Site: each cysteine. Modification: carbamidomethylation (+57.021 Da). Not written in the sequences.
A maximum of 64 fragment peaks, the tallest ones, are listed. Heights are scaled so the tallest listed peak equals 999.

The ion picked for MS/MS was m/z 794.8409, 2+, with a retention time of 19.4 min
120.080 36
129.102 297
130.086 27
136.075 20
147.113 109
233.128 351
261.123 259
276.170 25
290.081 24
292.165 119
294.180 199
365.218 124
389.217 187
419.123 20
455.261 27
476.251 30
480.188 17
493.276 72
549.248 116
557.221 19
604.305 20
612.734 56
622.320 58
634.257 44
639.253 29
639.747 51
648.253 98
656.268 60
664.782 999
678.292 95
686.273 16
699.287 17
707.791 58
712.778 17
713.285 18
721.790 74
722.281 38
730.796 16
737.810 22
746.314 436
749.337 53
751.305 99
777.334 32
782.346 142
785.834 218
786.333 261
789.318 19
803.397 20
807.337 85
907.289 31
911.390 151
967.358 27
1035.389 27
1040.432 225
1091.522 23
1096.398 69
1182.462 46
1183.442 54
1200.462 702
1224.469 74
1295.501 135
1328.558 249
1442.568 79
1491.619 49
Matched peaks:
147.113: y1+
294.180: y2+
365.218: y3+
493.276: y4+
622.320: y5+
782.346: y6+
911.390: y7+
1040.432: y8+
1200.462: y9+
1328.558: y10+
664.782: y10++
1491.619: y11+
746.314: y11++
261.123: b2+
389.217: b3+
549.248: b4+
678.292: b5+
807.337: b6+
967.358: b7+
1096.398: b8+
1224.469: b9+
612.734: b9++
1295.501: b10+
648.253: b10++
1442.568: b11+
721.790: b11++
129.102: y1-H2O+
130.086: y1-NH3+
276.170: y2-H2O+
476.251: y4-NH3+
604.305: y5-H2O+
1182.462: y9-H2O+
1183.442: y9-NH3+
656.268: y10-NH3++
789.318: b6-H2O+
639.253: b10-H2O++
639.747: b10-NH3++
712.778: b11-H2O++
233.128: a2+
785.834: parent-H2O++
786.333: parent-NH3++
290.081: CE internal
292.165: YK internal
419.123: CEE internal
120.080: imm. F
136.075: imm. Y
713.285: b11-H2O++ isotope
Leading candidate: PYKCEECEQAFK
Assignment confidence: firm
PTMs: only the fixed ones; Chemical formula: C68H101N17O23S2; Order not shown by the fragments: none

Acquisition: Conditions of this sample: run type: standard. Precursors were fragmented using HCD. The peptides are synthetic standards.